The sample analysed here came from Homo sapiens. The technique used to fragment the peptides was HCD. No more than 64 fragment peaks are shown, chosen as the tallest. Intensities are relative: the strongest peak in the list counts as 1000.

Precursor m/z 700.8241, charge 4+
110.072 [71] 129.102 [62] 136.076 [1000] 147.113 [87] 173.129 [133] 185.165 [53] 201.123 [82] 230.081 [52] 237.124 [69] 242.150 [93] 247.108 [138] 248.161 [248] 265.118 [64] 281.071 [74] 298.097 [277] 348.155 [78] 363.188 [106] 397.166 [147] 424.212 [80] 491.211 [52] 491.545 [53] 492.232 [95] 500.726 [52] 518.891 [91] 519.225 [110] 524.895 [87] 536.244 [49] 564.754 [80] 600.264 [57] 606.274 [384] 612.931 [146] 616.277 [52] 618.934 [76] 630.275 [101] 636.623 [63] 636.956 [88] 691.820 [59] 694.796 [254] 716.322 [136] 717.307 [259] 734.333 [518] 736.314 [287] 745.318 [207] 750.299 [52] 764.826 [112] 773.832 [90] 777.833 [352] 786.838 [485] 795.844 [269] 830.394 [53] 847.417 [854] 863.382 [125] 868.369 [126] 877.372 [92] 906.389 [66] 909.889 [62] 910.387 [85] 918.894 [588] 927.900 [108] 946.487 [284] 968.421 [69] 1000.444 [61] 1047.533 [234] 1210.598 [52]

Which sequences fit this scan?
C(cam)HVTDHIHAGMETTYTVLQNEDTK 99%

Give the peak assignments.
- 136.076: imm. Y
- 847.417: y7
- 918.894: b16-H2O++
- 734.333: y6
- 786.838: b14-H2O++
- 606.274: y5
- 736.314: b13-H2O++
- 946.487: y8
- 298.097: b2
- 795.844: b14++
- 717.307: y6-NH3
- 694.796: b12++
- 248.161: y2
- 1047.533: y9
- 745.318: b13++
- 397.166: b3
- 247.108: internal TY-H2O
- 716.322: y6-H2O
- 173.129: internal VT-CO
- 868.369: b15-H2O++
- 863.382: b7
- 927.900: b16++
- 363.188: y3
- 630.275: b11++
- 492.232: y4
- 242.150: internal LQ
- 877.372: b15++
- 147.113: y1
- 201.123: internal VT
- 424.212: y7++
- 564.754: b10++
- 618.934: b16+++
- 110.072: imm. H
- 968.421: b17-H2O++
- 237.124: internal TY-CO
- 265.118: internal TY
- 129.102: y1-H2O
- 1000.444: b8
- 830.394: y7-NH3
- 1210.598: y10
- 750.299: b6
- 500.726: b8++
- 536.244: b9++

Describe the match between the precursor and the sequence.
Compared with the calculated m/z (700.8221), the error amounts to +2.9 ppm.